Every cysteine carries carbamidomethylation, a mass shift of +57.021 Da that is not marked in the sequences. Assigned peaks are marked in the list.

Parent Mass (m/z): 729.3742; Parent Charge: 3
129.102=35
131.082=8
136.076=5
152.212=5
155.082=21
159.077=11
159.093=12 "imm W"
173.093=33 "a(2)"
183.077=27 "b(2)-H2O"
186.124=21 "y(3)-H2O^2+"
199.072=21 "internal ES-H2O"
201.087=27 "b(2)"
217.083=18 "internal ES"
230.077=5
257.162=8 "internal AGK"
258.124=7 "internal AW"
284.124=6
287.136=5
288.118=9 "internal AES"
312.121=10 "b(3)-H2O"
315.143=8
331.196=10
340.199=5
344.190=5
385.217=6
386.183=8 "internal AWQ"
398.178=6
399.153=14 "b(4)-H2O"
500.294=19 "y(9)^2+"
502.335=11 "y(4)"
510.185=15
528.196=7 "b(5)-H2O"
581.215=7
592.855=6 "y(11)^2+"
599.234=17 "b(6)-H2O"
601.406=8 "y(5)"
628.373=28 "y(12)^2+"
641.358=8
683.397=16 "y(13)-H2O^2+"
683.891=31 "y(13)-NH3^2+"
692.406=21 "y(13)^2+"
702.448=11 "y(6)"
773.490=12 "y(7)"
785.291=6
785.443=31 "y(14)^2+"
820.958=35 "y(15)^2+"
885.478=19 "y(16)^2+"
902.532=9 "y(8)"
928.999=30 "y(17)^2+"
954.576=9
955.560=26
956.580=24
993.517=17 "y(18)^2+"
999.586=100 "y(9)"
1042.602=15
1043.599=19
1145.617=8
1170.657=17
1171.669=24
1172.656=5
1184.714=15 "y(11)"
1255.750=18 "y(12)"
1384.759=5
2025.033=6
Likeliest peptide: EAESEAWQAGKPEATVLTLR, confident
Mods: none
Molecular formula: C95H152N26O33
Precursor mass error: -0.3 ppm
Explained intensity: 67%
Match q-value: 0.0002
Protein match: DNA, SC009 (AO090009000026, Q2UV88)
Protein positions: 265-284

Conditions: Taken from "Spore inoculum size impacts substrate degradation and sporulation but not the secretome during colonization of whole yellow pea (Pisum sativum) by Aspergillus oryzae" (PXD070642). Species listed for the study: Lathyrus oleraceus and Aspergillus oryzae RIB40. Experimental condition: material: aqueous extract of colonized pea; time: 7 days; medium: whole yellow pea (solid-state fermentation). Digest: trypsin. The experiment used Orbitrap Exploris 480 as its mass spectrometer.